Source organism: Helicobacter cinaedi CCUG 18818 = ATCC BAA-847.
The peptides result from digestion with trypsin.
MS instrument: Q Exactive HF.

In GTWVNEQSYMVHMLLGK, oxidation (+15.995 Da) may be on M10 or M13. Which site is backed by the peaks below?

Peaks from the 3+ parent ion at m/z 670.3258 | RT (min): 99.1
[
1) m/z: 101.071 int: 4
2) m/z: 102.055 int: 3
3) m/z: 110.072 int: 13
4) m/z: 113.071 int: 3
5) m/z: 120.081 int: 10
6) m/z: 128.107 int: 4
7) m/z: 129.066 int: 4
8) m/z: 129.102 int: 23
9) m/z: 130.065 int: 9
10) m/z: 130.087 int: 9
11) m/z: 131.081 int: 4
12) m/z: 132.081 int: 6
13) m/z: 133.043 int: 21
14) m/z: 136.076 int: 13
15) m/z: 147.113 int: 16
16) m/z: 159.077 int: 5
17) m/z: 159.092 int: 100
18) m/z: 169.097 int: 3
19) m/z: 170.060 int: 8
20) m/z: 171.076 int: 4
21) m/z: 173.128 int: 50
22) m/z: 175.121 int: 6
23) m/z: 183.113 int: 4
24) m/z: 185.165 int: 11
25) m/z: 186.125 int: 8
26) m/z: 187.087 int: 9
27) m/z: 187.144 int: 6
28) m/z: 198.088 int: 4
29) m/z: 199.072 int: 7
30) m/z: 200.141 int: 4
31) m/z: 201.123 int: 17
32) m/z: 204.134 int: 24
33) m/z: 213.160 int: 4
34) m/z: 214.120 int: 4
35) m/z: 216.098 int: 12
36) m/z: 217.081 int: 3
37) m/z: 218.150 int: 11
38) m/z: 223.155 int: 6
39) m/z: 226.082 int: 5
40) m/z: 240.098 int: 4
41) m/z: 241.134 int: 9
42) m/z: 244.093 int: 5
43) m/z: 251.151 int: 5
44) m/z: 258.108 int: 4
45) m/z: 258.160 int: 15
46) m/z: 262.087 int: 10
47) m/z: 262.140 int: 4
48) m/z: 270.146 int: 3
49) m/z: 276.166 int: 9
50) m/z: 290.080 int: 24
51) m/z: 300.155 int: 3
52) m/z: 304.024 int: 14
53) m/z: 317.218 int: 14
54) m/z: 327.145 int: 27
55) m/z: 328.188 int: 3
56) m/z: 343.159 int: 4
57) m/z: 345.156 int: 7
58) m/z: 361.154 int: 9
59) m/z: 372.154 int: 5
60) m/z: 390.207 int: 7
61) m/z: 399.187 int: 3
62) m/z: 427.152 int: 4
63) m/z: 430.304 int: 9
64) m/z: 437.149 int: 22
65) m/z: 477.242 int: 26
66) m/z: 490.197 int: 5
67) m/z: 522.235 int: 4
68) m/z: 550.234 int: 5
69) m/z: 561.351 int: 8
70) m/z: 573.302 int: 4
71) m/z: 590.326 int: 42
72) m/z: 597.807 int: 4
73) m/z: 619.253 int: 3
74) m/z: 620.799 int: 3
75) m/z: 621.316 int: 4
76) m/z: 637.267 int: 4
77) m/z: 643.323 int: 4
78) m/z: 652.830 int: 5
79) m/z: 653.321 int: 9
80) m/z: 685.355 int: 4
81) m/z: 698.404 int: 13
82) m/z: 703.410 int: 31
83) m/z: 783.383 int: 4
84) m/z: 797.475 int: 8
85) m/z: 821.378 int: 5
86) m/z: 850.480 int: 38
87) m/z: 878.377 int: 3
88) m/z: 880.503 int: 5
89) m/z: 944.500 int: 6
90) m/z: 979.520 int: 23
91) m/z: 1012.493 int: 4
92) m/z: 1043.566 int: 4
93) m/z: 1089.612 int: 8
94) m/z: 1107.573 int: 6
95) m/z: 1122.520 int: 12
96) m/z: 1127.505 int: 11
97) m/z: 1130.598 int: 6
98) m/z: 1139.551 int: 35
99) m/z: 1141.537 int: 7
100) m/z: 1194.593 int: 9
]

A fit to y5 at 561.351, y6 at 698.404 and y7 at 797.475 is obtained with M10 and not with M13. Position of the modification: M10. Written out: GTWVNEQSYM(ox)VHMLLGK.

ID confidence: very strong, 99%
Interpreted peaks: 147.113 (y1) | 204.134 (y2) | 317.218 (y3) | 430.304 (y4) | 561.351 (y5) | 698.404 (y6) | 797.475 (y7) | 944.500 (y8) | 1107.573 (y9) | 1194.593 (y10) | 597.807 (y10 2+) | 783.383 (y13 2+) | 159.077 (b2) | 345.156 (b3) | 129.102 (y1-H2O) | 130.087 (y1-NH3) | 186.125 (y2-H2O) | 652.830 (y11-H2O 2+) | 653.321 (y11-NH3 2+) | 327.145 (b3-H2O) | 131.081 (a2) | 372.154 (internal NEQ) | 101.071 (Q immonium) | 102.055 (E immonium) | 110.072 (H immonium) | 136.076 (Y immonium) | 159.092 (W immonium)
Likely interfering peptide: SIC(cam)EFILSNTR/2 at m/z 670.34, with 175.121 (y1) | 201.123 (b2) | 276.166 (y2) | 361.154 (b3) | 390.207 (y3) | 477.242 (y4) | 490.197 (b4) | 590.326 (y5) | 637.267 (b5) | 703.410 (y6) | 850.480 (y7) | 979.520 (y8) | 1139.551 (y9)